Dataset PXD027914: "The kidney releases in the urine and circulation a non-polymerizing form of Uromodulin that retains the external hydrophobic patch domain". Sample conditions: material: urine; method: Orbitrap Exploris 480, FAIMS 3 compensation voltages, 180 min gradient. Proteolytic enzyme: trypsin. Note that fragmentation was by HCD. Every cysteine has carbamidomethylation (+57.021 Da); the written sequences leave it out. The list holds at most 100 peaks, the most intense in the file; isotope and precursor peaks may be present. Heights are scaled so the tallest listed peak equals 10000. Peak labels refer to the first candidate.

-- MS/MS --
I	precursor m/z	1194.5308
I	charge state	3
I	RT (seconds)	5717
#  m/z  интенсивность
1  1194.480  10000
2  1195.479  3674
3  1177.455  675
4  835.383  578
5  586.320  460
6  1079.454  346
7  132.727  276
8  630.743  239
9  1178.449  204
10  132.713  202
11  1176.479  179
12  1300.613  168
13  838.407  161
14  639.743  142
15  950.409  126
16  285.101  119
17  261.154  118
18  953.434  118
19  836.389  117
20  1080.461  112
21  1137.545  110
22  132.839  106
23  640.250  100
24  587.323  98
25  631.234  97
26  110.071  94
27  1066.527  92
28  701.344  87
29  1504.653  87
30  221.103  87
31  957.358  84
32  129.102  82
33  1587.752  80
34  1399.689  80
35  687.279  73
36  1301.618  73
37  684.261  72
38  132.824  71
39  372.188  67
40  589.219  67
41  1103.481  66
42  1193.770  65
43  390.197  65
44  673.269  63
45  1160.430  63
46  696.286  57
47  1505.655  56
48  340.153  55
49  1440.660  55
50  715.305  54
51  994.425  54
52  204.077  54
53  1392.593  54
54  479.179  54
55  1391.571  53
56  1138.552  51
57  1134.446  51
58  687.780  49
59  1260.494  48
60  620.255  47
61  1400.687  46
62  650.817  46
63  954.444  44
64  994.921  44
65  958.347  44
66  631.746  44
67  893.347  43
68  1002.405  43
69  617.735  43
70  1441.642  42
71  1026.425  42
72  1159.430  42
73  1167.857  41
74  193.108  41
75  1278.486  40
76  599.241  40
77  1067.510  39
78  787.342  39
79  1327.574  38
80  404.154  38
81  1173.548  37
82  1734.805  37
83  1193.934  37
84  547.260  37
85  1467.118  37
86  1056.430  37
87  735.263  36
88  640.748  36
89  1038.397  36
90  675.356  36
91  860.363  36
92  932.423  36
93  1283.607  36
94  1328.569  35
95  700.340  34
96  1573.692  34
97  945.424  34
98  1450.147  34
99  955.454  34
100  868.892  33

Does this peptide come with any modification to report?
Yes, it bears oxidation on M2 and oxidation on M17.

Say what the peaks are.
y2: 261.15
y3: 390.20
y5: 586.32
y6: 701.34
y7: 838.41
y8: 953.43
y9: 1066.53
y10: 1137.55
y11: 1300.61
y11 2+: 650.82
y12: 1399.69
y12 2+: 700.34
y14: 1587.75
y15: 1734.81
b2: 285.10
b5: 684.26
b8: 957.36
b8 2+: 479.18
b10: 1177.46
b10 2+: 589.22
b11: 1278.49
b11 2+: 639.74
b12: 1391.57
b12 2+: 696.29
b13: 1504.65
b15 2+: 860.36
b18 2+: 1026.43
y1-H2O: 129.10
y3-H2O: 372.19
y11-NH3: 1283.61
y26-H2O 2+: 1440.66
b2-CH4SO: 221.10
b3-H2O: 404.15
b5-CH4SO: 620.26
b10-H2O: 1159.43
b11-H2O: 1260.49
b11-H2O 2+: 630.74
b12-CH4SO: 1327.57
b12-H2O 2+: 687.28
b14-H2O: 1573.69
b14-H2O 2+: 787.34
H immonium: 110.07
y5 isotope: 587.32
b11 2+ isotope: 640.25
b11 2+ 2nd isotope: 640.75
b12-H2O 2+ isotope: 687.78
y8 isotope: 954.44
y8 2nd isotope: 955.45
y10 isotope: 1138.55
b10 isotope: 1178.45
y11 isotope: 1301.62
b12-CH4SO isotope: 1328.57
y12 isotope: 1400.69
b13 isotope: 1505.66

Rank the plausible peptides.
1. HM(ox)HFDGTDYGTLLSQQM(ox)GMVYALDHDPVENK, probability 0.95

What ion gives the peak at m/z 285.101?
Assignment for m/z 285.101: b2, i.e. the first 2 residues (HM), charge 1+.

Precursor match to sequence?
m/z calculated: 1194.5305. Resulting error: +0.2 ppm.

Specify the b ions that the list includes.
b2, b5, b8, b10, b11, b12, b13, b15 and b18.

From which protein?
Pro-epidermal growth factor (EGF, P01133), residues 495 to 525.